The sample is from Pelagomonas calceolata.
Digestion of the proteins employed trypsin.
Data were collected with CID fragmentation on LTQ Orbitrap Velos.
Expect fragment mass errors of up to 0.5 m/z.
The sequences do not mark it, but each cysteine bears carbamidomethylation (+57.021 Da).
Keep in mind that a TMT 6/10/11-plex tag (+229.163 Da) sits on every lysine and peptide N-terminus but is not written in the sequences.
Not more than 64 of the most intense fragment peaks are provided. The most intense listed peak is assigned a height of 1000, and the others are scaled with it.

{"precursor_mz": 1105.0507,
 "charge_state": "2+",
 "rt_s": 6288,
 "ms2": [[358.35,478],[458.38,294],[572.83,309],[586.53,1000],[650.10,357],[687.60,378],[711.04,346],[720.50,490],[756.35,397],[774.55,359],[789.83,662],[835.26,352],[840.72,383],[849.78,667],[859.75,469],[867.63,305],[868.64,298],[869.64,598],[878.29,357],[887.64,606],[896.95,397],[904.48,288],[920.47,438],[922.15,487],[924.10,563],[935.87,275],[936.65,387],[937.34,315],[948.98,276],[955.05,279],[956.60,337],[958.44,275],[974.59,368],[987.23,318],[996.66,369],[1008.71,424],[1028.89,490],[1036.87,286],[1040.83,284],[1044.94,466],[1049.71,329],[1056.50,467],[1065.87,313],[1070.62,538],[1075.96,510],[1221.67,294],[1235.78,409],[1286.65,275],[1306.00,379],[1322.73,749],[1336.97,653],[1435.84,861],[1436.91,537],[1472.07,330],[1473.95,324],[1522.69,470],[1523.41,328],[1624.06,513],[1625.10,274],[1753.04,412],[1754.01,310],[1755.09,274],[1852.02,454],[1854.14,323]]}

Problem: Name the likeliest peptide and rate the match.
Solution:
1. QVETSLSEGLSESNAWSR	99%

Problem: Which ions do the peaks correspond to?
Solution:
- b1, 358.35
- b3, 586.53
- b4, 687.60
- y6, 720.50
- b5, 774.55
- b6-H2O, 869.64
- b6, 887.64
- y8, 936.65
- b7-H2O, 956.60
- b7, 974.59
- y9, 1049.71
- y11, 1235.78
- y12, 1322.73
- y13, 1435.84
- y13 13C, 1436.91
- y14, 1522.69
- y15, 1624.06
- y15 13C, 1625.10
- y16, 1753.04
- y16 13C, 1754.01
- y17, 1852.02

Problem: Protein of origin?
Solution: Photosystem II CP47 reaction center protein (PCAL00307_LOCUS18844, A0A7S4ECA0), residues 287 to 304.

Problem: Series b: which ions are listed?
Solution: b1, b3, b4, b5, b6 and b7.

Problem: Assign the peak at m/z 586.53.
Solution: The m/z 586.53 peak is b3, meaning the first 3 residues (QVE), charge 1+.

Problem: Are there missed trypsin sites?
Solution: None were missed.